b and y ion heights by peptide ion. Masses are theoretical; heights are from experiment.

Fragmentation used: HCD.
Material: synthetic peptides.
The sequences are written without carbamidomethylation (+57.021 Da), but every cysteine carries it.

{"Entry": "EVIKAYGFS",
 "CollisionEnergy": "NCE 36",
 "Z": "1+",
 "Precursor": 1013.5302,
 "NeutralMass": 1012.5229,
 "ms2": [[229.12,100.0,"b2"],[253.12,7.0,"y2"],[310.14,2.0,"y3"],[342.20,13.0,"b3"],[470.30,7.0,"b4"],[541.33,38.0,"b5"],[672.34,15.0,"y6"],[704.40,4.0,"b6"],[761.42,3.0,"b7"],[785.42,3.0,"y7"]]}

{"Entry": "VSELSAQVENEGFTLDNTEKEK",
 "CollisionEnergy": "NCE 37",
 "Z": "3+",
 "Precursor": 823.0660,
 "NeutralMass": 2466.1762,
 "ms2": [[147.11,18.6,"y1"],[187.11,88.4,"b2"],[276.16,34.9,"y2"],[316.15,76.8,"b3"],[374.70,2.3,"y6 2+"],[404.25,65.1,"y3"],[429.23,16.3,"b4"],[432.21,2.3,"y7 2+"],[488.75,4.7,"y8 2+"],[516.27,9.3,"b5"],[533.29,37.2,"y4"],[539.27,9.3,"y9 2+"],[587.30,4.7,"b6"],[634.34,39.5,"y5"],[641.32,9.3,"y11 2+"],[705.84,7.0,"y12 2+"],[715.36,14.0,"b7"],[748.38,100.0,"y6"],[762.86,11.6,"y13 2+"],[814.43,4.7,"b8"],[827.38,16.3,"y14 2+"],[863.41,93.0,"y7"],[876.92,14.0,"y15 2+"],[940.95,2.3,"y16 2+"],[976.49,60.4,"y8"],[1019.98,7.0,"y18 2+"],[1077.54,90.7,"y9"],[1224.61,27.9,"y10"],[1281.63,88.4,"y11"],[1410.67,23.3,"y12"],[1524.72,30.2,"y13"],[1653.76,27.9,"y14"],[1752.83,9.3,"y15"]]}

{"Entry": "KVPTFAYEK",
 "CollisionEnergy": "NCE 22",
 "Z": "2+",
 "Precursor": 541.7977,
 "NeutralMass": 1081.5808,
 "ms2": [[147.11,2.0,"y1"],[228.17,28.0,"b2"],[428.22,25.0,"y7 2+"],[477.75,4.0,"y8 2+"],[657.32,1.0,"y5"],[758.37,1.0,"y6"],[855.42,100.0,"y7"],[936.48,2.0,"b8"],[954.49,12.0,"y8"]]}

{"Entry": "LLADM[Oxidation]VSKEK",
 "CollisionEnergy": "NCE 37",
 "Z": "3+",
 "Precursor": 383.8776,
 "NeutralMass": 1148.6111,
 "ms2": [[147.11,80.0,"y1"],[227.18,22.0,"b2"],[276.16,50.0,"y2"],[369.20,9.0,"y6 2+"],[404.25,29.0,"y3"],[426.71,8.0,"y7 2+"],[491.28,100.0,"y4"],[590.35,55.0,"y5"],[737.39,15.0,"y6"],[852.41,9.0,"y7"],[923.45,7.0,"y8"]]}

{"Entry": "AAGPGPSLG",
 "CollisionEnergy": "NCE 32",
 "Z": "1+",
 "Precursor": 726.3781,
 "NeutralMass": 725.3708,
 "ms2": [[189.12,3.0,"y2"],[200.10,4.0,"b3"],[276.16,3.0,"y3"],[297.16,7.0,"b4"],[354.18,12.0,"b5"],[373.21,63.0,"y4"],[430.23,15.0,"y5"],[451.23,4.0,"b6"],[527.28,100.0,"y6"],[538.26,8.0,"b7"],[584.30,81.0,"y7"],[651.35,15.0,"b8"],[655.34,5.0,"y8"]]}